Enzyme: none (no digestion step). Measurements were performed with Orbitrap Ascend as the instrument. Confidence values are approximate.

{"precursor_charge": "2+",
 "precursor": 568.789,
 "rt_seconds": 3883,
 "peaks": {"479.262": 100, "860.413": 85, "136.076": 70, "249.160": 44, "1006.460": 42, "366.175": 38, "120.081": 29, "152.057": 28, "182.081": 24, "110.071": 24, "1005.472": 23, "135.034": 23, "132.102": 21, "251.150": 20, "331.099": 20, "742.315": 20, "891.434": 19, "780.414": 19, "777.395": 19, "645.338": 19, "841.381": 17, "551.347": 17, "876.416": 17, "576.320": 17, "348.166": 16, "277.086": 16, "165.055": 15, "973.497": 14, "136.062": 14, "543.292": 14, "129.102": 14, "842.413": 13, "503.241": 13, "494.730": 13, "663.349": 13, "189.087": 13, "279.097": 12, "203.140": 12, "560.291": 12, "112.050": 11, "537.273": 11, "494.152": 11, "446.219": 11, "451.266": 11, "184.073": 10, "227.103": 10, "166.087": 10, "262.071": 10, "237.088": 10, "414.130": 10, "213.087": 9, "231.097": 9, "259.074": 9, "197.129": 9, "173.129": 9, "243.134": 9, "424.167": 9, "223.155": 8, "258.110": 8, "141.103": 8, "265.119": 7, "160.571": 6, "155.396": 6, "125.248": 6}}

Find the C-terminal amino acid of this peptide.
L/I = leucine or isoleucine.

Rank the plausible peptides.
HLDLPSNNNL, 99%

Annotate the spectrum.
imm(H) = 110.071, y1 = 132.102, a2 = 223.155, b2 = 251.150, b3-18 = 348.166, b3 = 366.175, b8^2 = 446.219, a4 = 451.266, b4 = 479.262, b9-17^2 = 494.730, b9^2 = 503.241, b5 = 576.320, b6-18 = 645.338, b6 = 663.349, b7 = 777.395, b8 = 891.434, b9 = 1005.472

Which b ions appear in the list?
b2, b3, b4, b5, b6, b7, b8 and b9.

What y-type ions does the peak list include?
y1.

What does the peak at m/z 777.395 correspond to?
m/z 777.395 corresponds to b7, i.e. the first 7 residues (HLDLPSN), charge 1+.